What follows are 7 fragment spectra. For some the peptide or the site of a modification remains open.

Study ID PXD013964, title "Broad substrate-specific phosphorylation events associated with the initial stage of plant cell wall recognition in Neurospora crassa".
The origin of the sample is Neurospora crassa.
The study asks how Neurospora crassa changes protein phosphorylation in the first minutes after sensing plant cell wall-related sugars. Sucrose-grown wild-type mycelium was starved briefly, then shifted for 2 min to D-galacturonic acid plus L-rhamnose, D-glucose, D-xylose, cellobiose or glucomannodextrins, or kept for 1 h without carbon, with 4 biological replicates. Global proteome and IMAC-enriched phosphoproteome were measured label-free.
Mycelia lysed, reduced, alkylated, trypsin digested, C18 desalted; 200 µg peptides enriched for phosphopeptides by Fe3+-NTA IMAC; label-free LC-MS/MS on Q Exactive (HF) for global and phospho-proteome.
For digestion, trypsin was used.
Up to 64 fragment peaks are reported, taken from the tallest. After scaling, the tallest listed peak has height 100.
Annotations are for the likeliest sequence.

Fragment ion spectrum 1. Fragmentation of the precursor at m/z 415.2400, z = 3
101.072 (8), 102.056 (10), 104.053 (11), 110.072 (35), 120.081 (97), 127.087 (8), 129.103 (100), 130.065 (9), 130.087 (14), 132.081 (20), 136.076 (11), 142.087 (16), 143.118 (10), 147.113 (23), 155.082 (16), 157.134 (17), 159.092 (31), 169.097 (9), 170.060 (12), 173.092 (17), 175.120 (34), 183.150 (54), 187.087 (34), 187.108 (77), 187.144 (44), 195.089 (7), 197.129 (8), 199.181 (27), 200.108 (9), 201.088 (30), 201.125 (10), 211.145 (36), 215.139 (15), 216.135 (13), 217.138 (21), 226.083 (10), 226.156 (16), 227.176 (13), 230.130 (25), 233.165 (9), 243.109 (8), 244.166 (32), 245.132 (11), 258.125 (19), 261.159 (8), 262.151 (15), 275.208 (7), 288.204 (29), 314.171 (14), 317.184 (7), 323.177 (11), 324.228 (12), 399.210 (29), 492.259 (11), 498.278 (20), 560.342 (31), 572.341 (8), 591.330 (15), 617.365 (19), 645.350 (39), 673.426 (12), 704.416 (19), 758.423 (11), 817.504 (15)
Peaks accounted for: 147.113: y1; 244.166: y2; 560.342: y5; 673.426: y6; 258.125: b2; 129.103: y1-H2O; 130.087: y1-NH3; 226.156: y2-H2O; 230.130: a2; 102.056: immonium E; 159.092: immonium W
Plausible peptides:
1. AWAELLTSKPK (strong, 90%)
Monoisotopic mass: 1242.6972 Da; Backbone bonds with an ion: 5 of 10

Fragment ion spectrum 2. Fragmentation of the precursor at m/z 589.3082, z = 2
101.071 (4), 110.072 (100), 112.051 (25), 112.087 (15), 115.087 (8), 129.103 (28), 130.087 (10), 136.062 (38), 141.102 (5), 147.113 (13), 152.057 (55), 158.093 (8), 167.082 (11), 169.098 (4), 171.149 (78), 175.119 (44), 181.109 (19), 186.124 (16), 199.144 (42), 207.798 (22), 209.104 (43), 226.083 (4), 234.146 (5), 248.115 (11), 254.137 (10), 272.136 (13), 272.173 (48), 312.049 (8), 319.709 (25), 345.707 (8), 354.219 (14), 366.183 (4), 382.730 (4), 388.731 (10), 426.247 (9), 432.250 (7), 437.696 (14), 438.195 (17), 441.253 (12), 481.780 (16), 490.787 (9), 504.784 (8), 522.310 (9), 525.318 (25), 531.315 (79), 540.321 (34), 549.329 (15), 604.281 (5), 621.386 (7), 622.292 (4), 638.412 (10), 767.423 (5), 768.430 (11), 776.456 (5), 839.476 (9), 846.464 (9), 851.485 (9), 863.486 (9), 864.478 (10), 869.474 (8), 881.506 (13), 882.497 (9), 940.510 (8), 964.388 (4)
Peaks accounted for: 175.119: y1; 272.173: y2; 638.412: y5; 319.709: y5 2+; 199.144: b2; 158.093: y1-NH3; 621.386: y5-NH3; 354.219: y6-H3PO4 2+; 881.506: y8-H3PO4; 441.253: y8-H3PO4 2+; 490.787: y9-H3PO4 2+; 171.149: a2; 540.321: parent-H3PO4 2+; 112.087: immonium R-NH3
Plausible peptides:
1. VVSSS[+79.9663]PIRPR (strong, 95%)
Monoisotopic mass: 1176.6016 Da; Backbone bonds with an ion: 4 of 9

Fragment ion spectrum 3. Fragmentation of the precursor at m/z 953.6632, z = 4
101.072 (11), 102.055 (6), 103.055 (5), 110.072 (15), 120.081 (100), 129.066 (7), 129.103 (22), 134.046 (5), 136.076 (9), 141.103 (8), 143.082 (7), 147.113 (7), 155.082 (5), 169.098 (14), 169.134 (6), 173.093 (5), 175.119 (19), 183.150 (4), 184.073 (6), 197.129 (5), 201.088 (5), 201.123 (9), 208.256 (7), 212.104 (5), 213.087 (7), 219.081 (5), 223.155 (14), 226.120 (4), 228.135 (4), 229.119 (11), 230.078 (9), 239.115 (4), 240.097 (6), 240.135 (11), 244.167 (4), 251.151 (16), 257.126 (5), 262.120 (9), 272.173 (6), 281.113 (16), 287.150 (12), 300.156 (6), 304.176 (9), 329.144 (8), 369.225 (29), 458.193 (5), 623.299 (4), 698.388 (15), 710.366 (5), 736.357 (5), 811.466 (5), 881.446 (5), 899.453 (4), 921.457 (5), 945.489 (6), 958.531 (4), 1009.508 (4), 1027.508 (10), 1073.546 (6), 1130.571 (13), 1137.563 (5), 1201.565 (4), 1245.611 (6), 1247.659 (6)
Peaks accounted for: none
Plausible peptides: no confident match

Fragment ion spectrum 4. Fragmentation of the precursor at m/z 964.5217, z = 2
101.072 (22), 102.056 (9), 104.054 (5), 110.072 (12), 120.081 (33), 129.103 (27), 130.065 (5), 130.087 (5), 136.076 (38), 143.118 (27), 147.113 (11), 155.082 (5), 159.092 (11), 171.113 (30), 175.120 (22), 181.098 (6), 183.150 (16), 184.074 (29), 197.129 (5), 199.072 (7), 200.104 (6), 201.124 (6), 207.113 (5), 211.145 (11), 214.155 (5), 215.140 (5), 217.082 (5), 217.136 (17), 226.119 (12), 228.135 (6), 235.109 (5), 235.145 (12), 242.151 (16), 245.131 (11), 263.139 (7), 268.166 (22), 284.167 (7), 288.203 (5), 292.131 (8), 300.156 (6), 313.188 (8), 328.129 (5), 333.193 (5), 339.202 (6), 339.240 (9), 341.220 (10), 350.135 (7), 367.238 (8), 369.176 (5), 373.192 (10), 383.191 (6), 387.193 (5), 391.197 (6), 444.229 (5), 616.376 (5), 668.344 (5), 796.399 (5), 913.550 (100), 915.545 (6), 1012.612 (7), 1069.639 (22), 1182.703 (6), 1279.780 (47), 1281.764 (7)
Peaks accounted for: 175.120: y1; 288.203: y2; 616.376: y5; 913.550: y8; 1012.612: y9; 1069.639: y10; 1182.703: y11; 1279.780: y12; 171.113: b2; 300.156: b3; 387.193: b4; 369.176: b4-H2O; 143.118: a2; 268.166: PLG internal; 350.135: SFD internal; 383.191: DPLG internal; 101.072: immonium Q; 102.056: immonium E; 120.081: immonium F
Plausible peptides:
1. GLESFDPLGVPTVQSLIR (strong, 90%)
Monoisotopic mass: 1927.0415 Da; Backbone bonds with an ion: 11 of 17

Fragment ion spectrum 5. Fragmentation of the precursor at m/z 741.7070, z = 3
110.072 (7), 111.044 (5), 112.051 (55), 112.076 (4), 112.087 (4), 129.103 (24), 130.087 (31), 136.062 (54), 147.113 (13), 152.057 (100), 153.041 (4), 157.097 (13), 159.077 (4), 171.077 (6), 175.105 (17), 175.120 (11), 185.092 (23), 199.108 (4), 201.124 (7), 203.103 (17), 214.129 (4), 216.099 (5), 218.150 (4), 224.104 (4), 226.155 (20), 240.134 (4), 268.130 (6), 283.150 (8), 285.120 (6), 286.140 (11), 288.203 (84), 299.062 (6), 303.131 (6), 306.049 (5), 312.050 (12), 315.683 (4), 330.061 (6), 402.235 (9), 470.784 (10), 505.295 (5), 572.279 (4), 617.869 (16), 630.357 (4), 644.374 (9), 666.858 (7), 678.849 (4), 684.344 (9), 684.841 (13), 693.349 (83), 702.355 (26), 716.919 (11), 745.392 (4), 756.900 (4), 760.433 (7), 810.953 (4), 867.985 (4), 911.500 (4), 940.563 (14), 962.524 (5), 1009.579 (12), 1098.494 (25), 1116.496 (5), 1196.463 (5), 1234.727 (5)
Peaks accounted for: 147.113: y1; 218.150: y2; 402.235: y4; 940.563: y9; 470.784: y9 2+; 666.858: y12 2+; 203.103: b2; 129.103: y1-H2O; 130.087: y1-NH3; 201.124: y2-NH3; 1009.579: y10-H3PO4; 505.295: y10-H3PO4 2+; 1234.727: y12-H3PO4; 617.869: y12-H3PO4 2+; 716.919: y14-H3PO4 2+; 756.900: y14-H2O 2+; 760.433: y15-H3PO4 2+; 810.953: y16-H3PO4 2+; 867.985: y17-H3PO4 2+; 911.500: y18-H3PO4 2+; 185.092: b2-H2O; 286.140: b3-H2O; 285.120: TSN-H2O internal; 303.131: TSN internal; 112.087: immonium R-NH3
Plausible peptides:
1. TTTSNTSPTPKS[+79.9663]PVRVSPSAK (very strong, 99%)
Monoisotopic mass: 2222.0944 Da; Backbone bonds with an ion: 6 of 20

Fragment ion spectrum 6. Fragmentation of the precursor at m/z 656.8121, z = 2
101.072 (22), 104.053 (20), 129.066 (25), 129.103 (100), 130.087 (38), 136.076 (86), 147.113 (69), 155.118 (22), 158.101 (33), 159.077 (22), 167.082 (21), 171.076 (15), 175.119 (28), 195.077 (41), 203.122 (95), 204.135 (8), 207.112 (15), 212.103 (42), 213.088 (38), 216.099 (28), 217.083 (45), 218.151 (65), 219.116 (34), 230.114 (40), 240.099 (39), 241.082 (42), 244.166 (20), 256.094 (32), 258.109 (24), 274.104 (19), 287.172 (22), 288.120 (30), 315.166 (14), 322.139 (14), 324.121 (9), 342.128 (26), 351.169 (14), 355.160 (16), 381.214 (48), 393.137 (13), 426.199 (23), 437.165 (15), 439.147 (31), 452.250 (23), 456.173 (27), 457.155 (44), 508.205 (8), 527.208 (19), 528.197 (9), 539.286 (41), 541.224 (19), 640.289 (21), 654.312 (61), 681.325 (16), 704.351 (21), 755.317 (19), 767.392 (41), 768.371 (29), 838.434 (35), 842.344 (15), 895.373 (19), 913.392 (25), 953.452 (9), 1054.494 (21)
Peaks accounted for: 147.113: y1; 218.151: y2; 381.214: y3; 452.250: y4; 539.286: y5; 654.312: y6; 767.392: y7; 838.434: y8; 953.452: y9; 1054.494: y10; 258.109: b2; 129.103: y1-H2O; 130.087: y1-NH3; 240.099: b2-H2O; 241.082: b2-NH3; 342.128: b3-NH3; 456.173: b4-H2O; 457.155: b4-NH3; 527.208: b5-H2O; 528.197: b5-NH3; 640.289: b6-H2O; 755.317: b7-H2O; 842.344: b8-H2O; 913.392: b9-H2O; 101.072: a1; 230.114: a2; 159.077: SA internal; 217.083: TD internal; 256.094: DSA-H2O internal; 274.104: DSA internal; 288.120: TDA internal; 322.139: SAY internal; 437.165: DSAY internal; 136.076: immonium Y
Plausible peptides:
1. QETDAIDSAYAK at M+1 (strong, 90%)
Monoisotopic mass: 1310.5990 Da; Backbone bonds with an ion: 10 of 11

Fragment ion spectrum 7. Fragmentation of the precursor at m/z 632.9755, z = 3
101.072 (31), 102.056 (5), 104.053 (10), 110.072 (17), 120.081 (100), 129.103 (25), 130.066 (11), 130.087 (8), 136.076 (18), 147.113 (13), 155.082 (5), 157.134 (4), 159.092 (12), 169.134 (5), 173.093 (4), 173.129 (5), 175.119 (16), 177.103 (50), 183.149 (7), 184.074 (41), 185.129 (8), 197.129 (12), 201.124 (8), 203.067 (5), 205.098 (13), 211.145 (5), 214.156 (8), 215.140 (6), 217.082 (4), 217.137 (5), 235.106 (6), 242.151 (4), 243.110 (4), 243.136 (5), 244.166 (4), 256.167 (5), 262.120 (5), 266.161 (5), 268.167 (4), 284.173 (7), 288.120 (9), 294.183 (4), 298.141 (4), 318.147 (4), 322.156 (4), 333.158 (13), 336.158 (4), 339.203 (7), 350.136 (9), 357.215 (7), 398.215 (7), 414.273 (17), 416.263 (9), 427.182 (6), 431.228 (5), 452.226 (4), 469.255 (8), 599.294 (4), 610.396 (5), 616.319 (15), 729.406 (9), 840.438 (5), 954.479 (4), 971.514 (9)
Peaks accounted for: 147.113: y1; 284.173: y2; 398.215: y3; 469.255: y4; 616.319: y5; 729.406: y6; 971.514: y8; 205.098: b2; 333.158: b3; 129.103: y1-H2O; 130.087: y1-NH3; 266.161: y2-H2O; 452.226: y4-NH3; 599.294: y5-NH3; 840.438: y7-NH3; 954.479: y8-NH3; 177.103: a2; 173.129: LS-CO internal; 201.124: LS internal; 203.067: SD internal; 214.156: QL-CO internal; 242.151: QL internal; 243.110: NQ internal; 350.136: SDF internal; 101.072: immonium Q; 104.053: immonium M; 110.072: immonium H; 120.081: immonium F
Plausible peptides:
1. GFQLSDFMNQLFANHK (very strong, 99%)
Monoisotopic mass: 1895.8989 Da; Backbone bonds with an ion: 9 of 15